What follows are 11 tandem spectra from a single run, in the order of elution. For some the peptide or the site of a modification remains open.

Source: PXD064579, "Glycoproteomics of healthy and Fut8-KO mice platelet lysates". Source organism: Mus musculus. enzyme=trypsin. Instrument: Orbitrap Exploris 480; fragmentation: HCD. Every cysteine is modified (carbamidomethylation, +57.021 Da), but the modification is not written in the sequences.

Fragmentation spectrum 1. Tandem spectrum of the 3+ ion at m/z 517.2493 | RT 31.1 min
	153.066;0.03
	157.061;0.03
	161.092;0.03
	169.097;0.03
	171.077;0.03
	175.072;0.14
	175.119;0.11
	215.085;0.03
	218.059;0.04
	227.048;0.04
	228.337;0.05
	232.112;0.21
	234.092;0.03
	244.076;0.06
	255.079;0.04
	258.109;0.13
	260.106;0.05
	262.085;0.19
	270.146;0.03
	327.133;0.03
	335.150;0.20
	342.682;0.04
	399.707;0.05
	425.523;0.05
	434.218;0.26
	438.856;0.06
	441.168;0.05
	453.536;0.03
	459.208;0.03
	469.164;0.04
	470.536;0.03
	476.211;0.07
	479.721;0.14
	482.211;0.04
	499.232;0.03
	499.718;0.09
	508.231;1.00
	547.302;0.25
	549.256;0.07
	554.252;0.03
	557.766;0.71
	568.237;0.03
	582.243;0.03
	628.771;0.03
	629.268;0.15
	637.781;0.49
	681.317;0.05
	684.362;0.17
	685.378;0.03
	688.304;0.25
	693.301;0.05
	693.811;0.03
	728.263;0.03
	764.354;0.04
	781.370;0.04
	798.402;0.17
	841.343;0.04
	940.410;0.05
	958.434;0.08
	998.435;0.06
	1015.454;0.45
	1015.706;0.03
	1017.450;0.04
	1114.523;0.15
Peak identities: none made
Peptide call: unidentified
Precursor neutral mass: 1548.726 Da
Seems to contain ions of: SSTCVGCNHLVCR (3+, m/z 517.23): b2 175.07, y1 175.12, y2 335.15, y3 434.22, y4 547.30, y5 684.36, y6 798.40, y7 958.43, y8 1015.45, y9 1114.52

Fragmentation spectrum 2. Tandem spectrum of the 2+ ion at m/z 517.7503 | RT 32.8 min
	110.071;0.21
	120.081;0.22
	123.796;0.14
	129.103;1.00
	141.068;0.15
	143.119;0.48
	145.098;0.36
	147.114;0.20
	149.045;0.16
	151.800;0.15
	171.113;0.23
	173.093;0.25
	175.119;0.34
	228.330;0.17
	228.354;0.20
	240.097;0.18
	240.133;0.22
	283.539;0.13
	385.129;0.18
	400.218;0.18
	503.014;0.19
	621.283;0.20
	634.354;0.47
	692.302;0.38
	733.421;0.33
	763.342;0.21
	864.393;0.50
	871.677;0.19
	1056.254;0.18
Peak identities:
175.12 → y1
692.30 → y6
763.34 → y7
864.39 → y8
171.11 → b2
143.12 → a2
Peptide call: AVTAADMEAR [0.85]; alternatively something unlisted [0.15]
Theoretical neutral mass: 1033.4862 Da | Precursor mass error: -0.2 ppm | Intensity explained: 28% | Cleavages seen: 4 of 9 | Species: Mus musculus | Precursor neutral mass: 1033.486 Da | Order taken from the database: A1-V2, A5-A9

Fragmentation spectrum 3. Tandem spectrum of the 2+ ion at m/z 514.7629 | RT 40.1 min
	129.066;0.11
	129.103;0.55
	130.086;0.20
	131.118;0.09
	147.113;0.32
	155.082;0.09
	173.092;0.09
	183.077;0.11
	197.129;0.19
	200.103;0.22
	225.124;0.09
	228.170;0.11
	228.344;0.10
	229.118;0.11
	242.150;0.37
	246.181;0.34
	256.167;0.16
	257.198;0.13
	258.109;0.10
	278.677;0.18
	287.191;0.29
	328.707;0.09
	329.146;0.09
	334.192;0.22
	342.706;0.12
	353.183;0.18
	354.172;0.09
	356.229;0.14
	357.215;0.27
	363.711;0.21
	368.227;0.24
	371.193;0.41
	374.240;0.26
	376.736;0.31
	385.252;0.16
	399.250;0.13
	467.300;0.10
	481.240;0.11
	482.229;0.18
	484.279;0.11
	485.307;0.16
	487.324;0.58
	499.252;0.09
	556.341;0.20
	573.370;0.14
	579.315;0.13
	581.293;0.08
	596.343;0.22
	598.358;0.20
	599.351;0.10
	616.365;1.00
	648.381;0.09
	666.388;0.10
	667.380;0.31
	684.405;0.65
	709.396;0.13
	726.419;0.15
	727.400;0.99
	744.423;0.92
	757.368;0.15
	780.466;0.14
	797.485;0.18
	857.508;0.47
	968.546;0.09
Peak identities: none made
Peptide call: no peptide assigned
Precursor neutral mass: 1027.511 Da
Seems to contain ions of: KKVEAQLQELQVK (3+, m/z 514.31): y1 147.11, y2 246.18, b2 257.20, y3 374.24, b4 485.31, y4 487.32, y5 616.37, b6 684.41, y6 744.42, b7 797.49, y7 857.51

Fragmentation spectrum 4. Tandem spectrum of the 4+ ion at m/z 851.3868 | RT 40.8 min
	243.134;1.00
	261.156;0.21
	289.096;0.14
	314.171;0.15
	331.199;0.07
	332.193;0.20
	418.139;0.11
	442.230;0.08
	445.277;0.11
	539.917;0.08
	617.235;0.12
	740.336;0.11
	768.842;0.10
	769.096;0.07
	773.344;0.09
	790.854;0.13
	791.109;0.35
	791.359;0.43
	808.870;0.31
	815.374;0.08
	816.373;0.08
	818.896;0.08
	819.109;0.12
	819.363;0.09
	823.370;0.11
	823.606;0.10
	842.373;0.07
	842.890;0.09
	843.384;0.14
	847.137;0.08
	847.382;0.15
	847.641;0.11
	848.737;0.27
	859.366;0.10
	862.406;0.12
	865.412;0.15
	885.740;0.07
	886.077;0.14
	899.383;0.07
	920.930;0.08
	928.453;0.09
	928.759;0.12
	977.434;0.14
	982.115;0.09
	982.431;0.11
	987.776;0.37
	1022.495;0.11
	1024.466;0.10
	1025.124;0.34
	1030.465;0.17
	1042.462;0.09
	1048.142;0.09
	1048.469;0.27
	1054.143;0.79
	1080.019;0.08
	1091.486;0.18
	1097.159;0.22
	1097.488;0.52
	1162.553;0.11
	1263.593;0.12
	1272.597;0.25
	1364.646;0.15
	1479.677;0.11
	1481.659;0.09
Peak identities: none made
Peptide call: no reliable match
Precursor neutral mass: 3401.518 Da

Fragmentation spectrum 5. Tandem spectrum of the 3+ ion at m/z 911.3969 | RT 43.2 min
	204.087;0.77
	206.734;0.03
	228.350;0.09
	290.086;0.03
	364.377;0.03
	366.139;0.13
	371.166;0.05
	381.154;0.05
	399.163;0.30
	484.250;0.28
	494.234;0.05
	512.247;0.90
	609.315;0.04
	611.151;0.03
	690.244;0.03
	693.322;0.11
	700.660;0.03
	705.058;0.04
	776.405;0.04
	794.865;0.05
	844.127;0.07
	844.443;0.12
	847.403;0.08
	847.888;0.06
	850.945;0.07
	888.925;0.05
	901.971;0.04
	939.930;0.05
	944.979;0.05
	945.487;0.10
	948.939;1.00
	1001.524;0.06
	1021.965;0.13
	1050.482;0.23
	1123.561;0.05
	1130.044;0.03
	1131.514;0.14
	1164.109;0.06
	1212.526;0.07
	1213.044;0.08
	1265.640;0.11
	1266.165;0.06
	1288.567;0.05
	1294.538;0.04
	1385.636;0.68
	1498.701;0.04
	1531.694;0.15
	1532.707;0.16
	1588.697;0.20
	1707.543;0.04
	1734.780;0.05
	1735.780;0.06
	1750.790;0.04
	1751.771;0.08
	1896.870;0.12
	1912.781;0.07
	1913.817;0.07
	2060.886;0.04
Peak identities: none made
Peptide call: no peptide assigned
Precursor neutral mass: 2731.169 Da

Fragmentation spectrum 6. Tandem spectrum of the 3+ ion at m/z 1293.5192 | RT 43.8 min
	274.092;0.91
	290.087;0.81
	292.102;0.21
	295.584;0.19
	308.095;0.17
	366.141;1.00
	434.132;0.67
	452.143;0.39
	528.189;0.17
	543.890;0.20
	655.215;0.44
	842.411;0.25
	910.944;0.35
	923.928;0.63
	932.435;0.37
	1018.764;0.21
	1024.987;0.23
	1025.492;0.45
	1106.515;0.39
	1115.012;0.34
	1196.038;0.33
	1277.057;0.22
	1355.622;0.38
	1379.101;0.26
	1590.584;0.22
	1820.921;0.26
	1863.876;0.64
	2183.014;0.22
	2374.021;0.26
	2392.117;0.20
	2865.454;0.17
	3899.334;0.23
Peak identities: none made
Peptide call: no confident match
Precursor neutral mass: 3877.536 Da

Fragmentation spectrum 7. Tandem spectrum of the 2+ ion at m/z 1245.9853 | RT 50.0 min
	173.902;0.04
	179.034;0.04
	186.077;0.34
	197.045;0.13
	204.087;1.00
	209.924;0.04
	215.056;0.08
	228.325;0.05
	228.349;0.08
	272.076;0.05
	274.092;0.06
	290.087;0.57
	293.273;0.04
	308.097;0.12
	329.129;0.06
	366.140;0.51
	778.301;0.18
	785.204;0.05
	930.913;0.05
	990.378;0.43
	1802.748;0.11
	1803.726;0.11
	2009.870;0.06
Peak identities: none made
Peptide call: no reliable match
Precursor neutral mass: 2489.956 Da

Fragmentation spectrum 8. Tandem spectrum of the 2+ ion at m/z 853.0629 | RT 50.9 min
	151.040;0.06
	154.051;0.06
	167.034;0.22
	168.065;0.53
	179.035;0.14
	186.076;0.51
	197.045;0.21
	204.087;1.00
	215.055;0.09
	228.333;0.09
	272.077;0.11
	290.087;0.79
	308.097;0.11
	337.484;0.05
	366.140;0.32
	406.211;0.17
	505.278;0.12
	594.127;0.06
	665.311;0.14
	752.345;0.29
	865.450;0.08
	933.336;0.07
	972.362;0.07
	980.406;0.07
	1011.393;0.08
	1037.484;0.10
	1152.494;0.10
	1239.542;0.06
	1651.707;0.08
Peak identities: none made
Peptide call: none found
Precursor neutral mass: 1704.111 Da

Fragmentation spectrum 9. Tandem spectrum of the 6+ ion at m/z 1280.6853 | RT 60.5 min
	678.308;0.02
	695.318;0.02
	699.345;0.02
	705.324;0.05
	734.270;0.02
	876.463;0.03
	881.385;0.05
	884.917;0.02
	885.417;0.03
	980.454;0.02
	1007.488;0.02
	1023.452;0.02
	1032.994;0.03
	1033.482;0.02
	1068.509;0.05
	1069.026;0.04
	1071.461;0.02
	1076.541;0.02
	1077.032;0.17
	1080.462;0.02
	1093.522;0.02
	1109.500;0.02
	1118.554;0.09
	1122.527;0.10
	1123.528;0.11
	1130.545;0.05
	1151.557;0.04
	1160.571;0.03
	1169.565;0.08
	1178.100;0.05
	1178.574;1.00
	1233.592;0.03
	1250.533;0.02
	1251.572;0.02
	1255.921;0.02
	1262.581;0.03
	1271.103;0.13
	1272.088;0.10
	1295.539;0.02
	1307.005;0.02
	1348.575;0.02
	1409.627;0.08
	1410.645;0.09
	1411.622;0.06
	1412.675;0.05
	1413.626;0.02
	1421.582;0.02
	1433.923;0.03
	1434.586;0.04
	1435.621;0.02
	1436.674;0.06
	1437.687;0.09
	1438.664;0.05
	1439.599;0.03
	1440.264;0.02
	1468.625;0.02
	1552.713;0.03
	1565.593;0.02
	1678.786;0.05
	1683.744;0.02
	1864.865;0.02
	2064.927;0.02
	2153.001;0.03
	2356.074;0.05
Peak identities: none made
Peptide call: unassigned
Precursor neutral mass: 7678.068 Da

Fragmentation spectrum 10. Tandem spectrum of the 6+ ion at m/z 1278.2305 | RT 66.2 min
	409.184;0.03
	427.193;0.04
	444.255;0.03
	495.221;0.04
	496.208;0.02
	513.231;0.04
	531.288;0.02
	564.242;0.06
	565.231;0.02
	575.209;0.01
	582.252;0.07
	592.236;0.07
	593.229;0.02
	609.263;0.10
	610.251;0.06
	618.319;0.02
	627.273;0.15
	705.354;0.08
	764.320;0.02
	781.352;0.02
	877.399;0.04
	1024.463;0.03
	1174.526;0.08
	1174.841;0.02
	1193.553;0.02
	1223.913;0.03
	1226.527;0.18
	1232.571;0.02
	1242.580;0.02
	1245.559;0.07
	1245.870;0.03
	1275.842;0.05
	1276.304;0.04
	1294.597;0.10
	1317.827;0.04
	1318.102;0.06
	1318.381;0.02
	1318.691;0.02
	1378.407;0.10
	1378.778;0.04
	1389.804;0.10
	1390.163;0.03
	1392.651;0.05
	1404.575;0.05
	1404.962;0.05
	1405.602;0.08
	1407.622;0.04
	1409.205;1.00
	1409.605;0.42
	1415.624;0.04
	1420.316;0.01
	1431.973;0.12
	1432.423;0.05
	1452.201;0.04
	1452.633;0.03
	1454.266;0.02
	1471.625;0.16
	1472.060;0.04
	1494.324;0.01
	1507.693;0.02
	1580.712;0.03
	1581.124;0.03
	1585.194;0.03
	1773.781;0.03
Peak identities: none made
Peptide call: unidentified
Precursor neutral mass: 7663.339 Da

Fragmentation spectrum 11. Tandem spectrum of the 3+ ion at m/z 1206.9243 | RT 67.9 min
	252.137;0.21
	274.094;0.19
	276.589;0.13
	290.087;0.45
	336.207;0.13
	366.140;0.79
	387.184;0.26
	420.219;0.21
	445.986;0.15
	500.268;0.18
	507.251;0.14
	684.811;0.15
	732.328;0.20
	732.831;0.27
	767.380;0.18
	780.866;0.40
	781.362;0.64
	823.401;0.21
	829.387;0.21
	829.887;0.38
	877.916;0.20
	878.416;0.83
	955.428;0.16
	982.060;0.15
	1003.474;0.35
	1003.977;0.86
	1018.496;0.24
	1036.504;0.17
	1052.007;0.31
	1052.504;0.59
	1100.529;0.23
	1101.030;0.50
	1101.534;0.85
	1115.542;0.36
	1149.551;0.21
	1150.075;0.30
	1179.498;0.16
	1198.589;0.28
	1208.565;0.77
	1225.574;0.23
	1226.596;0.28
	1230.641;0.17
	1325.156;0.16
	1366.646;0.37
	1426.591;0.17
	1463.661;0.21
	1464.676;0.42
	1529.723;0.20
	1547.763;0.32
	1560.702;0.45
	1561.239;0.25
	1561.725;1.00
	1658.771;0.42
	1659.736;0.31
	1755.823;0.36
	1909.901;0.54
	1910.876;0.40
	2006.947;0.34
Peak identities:
420.22 → y4
1463.66 → y15
732.33 → y15^2
1560.70 → y16
780.87 → y16^2
829.39 → y17^2
877.92 → y18^2
1003.47 → y21^2
1052.01 → y22^2
1100.53 → y23^2
387.18 → b4
500.27 → b5
732.83 → y15^2 isotope
781.36 → y16^2 isotope
829.89 → y17^2 isotope
1052.50 → y22^2 isotope
1101.03 → y23^2 isotope
1101.53 → y23^2 2nd isotope
Peptide call: ELSGLPSGPSVGSGPPPPPPGPPPPPISTSSGSDDSASR [0.90]
Theoretical neutral mass: 3617.7485 Da | Precursor mass error: +0.7 ppm | Intensity explained: 33% | Cleavages seen: 10 of 38 | Species: Mus musculus | Precursor neutral mass: 3617.751 Da | Order taken from the database: E1-G4, P6-P16, P19-G21, P25-D35, S36-R39